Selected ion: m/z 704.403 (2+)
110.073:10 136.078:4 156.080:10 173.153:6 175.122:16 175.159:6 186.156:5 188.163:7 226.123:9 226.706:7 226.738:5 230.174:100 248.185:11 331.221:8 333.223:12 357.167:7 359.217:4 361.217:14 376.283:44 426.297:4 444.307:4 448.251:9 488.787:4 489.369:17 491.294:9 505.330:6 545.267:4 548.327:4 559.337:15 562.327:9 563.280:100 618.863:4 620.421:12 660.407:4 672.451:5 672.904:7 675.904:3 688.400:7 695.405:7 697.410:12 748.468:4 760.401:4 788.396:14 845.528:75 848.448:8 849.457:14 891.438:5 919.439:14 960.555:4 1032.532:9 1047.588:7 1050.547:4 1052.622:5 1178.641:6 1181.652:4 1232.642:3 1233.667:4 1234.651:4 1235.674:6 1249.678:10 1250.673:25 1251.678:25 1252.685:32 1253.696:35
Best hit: (+229.16)-MSDPQMIK(+229.16) (confidence 0.99)
Modifications: a TMT 6/10/11-plex tag on the N-terminus and a TMT 6/10/11-plex tag on K8
Theoretical neutral mass: 1406.7667 Da
Backbone bonds with an ion: 7 of 7
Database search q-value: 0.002
Residues the ladder does not order: none
Peaks accounted for: 226.12 PQ internal, 230.17 whole tag, 333.22 a1, 357.17 PQM internal, 361.22 b1, 376.28 y1, 448.25 b2, 489.37 y2, 545.27 b3-H2O, 563.28 b3, 695.41 p-H2O(2+), 748.47 y4, 760.40 a5, 788.40 b5, 845.53 y5, 891.44 a6, 919.44 b6, 960.56 y6, 1032.53 b7, 1047.59 y7

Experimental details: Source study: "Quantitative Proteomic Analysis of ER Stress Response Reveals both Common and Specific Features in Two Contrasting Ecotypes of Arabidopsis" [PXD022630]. Sample from Arabidopsis thaliana. Experimental condition: material: whole seedlings. The peptides result from digestion with trypsin. Data were collected with HCD fragmentation on Q Exactive.